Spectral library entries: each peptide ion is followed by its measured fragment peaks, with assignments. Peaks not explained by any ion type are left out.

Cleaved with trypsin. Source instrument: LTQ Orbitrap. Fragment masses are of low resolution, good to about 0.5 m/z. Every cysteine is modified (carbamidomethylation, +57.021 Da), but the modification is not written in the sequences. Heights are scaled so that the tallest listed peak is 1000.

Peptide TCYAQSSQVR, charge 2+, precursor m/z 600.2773
'262.21' '146' = b2; '274.28' '142' = y2; '402.36' '70' = y3; '425.24' '87' = b3; '496.29' '109' = b4; '549.99' '55' = y9^2; '576.60' '373' = y5; '577.78' '114' = y5+i; '591.32' '1000' = parent-18^2; '624.30' '177' = b5
'704.42' '254' = y6; '775.35' '397' = y7; '908.46' '132' = b8-18; '926.47' '259' = b8; '938.56' '713' = y8; '939.62' '86' = y8+i; '1025.40' '175' = b9
Conf.: secure

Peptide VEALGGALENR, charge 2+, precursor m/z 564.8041
'289.31' '42' = y2; '385.32' '51' = a4; '418.27' '103' = y3; '470.38' '43' = b5; '531.56' '95' = y4; '555.67' '1000' = parent-18^2; '659.55' '82' = y6; '711.41' '65' = b8; '716.50' '304' = y7; '829.52' '85' = y8
'840.47' '50' = b9; '900.75' '166' = y9
Conf.: secure

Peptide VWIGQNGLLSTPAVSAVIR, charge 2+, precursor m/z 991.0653
'545.48' '367' = y5; '546.60' '85' = y5+i; '584.59' '39' = b5; '681.49' '48' = b6-17; '792.36' '208' = y16^2; '812.62' '1000' = y8; '813.58' '266' = y8+i; '848.54' '358' = y17^2; '851.55' '138' = b8-17; '852.68' '77' = b8-17+i
'868.57' '175' = b8; '913.68' '419' = y9; '914.67' '122' = y9+i; '963.57' '78' = b9-18; '1000.83' '51' = y10; '1050.60' '98' = b10-18; '1113.80' '354' = y11; '1114.85' '160' = y11+i; '1151.63' '190' = b11-18; '1169.56' '354' = b11
'1170.65' '105' = b11+i; '1283.88' '130' = y13; '1284.82' '49' = y13+i; '1397.90' '96' = y14; '1399.08' '80' = y14+i; '1418.83' '58' = b14-18; '1436.87' '164' = b14; '1437.92' '119' = b14+i; '1524.07' '60' = b15; '1582.90' '81' = y16
'1584.09' '42' = y16+i; '1693.98' '77' = b17; '1790.24' '74' = b18-17
Conf.: secure

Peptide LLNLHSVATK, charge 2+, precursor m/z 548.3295
'199.19' '79' = a2; '227.19' '73' = b2; '319.28' '86' = y3; '321.74' '49' = y6^2; '341.23' '144' = b3; '426.45' '103' = a4 or y8-18^2; '435.30' '687' = y8^2; '454.30' '44' = b4; '492.02' '237' = y9^2; '505.38' '240' = y5
'539.33' '1000' = parent-18^2; '563.49' '39' = a5; '591.45' '157' = b5; '592.50' '32' = b5+i; '624.39' '62' = y6-18; '642.49' '549' = y6; '643.43' '37' = y6+i; '678.50' '52' = b6; '755.50' '167' = y7; '759.55' '46' = b7-18
'777.61' '50' = b7; '848.53' '93' = b8; '849.51' '37' = b8+i; '851.55' '37' = y8-18; '869.58' '549' = y8; '870.64' '103' = y8+i; '949.63' '87' = b9
Conf.: secure

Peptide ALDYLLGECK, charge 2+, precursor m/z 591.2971
'185.03' '33' = b2; '300.33' '59' = b3; '307.20' '151' = y2; '436.30' '204' = y3; '445.37' '29' = b4-18; '463.17' '91' = b4; '475.27' '58' = y4-18; '493.46' '1000' = y4; '499.43' '88' = y8^2; '576.28' '335' = b5
'577.30' '35' = b5+i; '582.11' '723' = parent-18^2; '606.44' '368' = y5; '671.49' '97' = b6-18; '689.33' '857' = b6; '719.52' '124' = y6; '746.53' '197' = b7; '875.40' '215' = b8; '876.48' '29' = b8+i; '882.57' '207' = y7
'997.52' '487' = y8; '998.61' '63' = y8+i; '1035.40' '125' = b9
Conf.: secure

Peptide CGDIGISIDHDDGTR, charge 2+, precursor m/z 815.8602
'333.14' '597' = b3 or y3; '448.46' '347' = y4; '598.28' '112' = b6-18; '616.47' '224' = b6; '649.84' '941' = y12^2 or b12^2; '685.45' '204' = b7-18; '686.51' '76' = b7-18+i; '700.43' '561' = y6; '701.47' '81' = y6+i; '707.56' '256' = y13^2
'798.48' '626' = b8-18; '799.35' '185' = b8-18+i; '928.53' '183' = y8; '929.59' '116' = y8+i; '931.29' '179' = b9; '1015.52' '1000' = y9; '1016.54' '441' = y9+i; '1183.56' '395' = b11; '1184.58' '163' = b11+i; '1185.61' '655' = y11
'1186.71' '258' = y11+i; '1298.55' '571' = b12 or y12
Conf.: secure